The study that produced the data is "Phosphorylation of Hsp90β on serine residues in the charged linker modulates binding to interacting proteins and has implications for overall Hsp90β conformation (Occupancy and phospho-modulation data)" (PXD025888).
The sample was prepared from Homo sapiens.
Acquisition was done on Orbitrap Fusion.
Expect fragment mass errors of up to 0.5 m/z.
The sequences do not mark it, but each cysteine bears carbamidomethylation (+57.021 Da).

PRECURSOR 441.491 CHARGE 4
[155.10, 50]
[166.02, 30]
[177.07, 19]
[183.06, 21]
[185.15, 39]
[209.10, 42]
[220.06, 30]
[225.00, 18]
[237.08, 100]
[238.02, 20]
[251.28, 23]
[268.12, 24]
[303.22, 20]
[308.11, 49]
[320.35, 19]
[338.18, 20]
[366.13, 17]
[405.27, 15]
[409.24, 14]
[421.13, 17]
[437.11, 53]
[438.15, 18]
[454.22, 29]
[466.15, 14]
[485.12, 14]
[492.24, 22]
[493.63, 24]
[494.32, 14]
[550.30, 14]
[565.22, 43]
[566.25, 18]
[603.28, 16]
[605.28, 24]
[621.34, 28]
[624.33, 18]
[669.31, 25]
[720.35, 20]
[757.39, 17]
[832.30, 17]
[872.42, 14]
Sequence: VHAEQVLNDK(+8)ESHIK(+8)
Match probability: 0.99
Chemical formula: C63[13C]12H123N19[15N]4O25
Protein's organism: Homo sapiens
Observed mass: 1761.935 Da
Assignments: b2 (237.08), y1 (155.10), b3 (308.11), b5 (565.22), a2 (209.10), y5 (621.34), y2 (268.12), y8²⁺ (493.63), y4 (492.24), b5 isotope (566.25), y14²⁺ (832.30), y6 (757.39), y5-H2O (603.28), y3 (405.27), y7 (872.42), y9²⁺ (550.30)